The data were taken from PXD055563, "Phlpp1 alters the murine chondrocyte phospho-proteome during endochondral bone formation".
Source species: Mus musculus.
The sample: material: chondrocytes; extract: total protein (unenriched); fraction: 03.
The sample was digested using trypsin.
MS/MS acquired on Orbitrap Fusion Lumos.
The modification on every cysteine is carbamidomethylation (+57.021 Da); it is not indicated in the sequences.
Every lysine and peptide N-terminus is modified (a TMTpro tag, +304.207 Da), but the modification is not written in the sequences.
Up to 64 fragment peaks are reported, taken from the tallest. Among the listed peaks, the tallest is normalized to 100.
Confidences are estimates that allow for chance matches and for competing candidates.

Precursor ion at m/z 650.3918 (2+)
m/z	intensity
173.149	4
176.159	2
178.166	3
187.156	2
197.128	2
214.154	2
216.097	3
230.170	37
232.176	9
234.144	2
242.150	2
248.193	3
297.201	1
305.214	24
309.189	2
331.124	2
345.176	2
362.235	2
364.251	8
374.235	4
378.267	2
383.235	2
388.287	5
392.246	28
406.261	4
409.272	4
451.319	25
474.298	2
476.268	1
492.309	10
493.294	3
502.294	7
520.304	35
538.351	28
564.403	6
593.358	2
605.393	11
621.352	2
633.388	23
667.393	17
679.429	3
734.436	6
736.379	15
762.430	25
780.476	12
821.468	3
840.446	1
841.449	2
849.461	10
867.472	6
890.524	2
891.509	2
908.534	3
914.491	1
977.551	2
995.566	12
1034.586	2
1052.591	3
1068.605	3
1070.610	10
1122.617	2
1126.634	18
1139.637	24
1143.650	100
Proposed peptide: STGADLK
Confidence in the match: strong
Modifications: only the fixed ones; Mass error: -0.0 ppm; Share of listed intensity explained: 23%; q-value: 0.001; Source protein: Probable small intestine urate exporter (Slc17a4, Q5NCM1); Position in protein: 2-8; Organism: Mus musculus; Measured neutral mass: 1298.769 Da
Labelled peaks: {"cleaved tag": 305.21, "a1": 364.25, "b1": 392.25, "y1": 451.32, "b2": 493.29, "y2": 564.40, "a4": 593.36, "b4": 621.35, "y3": 679.43, "b5": 736.38, "a6": 821.47, "b6": 849.46, "y6-H2O": 890.52, "y6-NH3": 891.51, "y6": 908.53}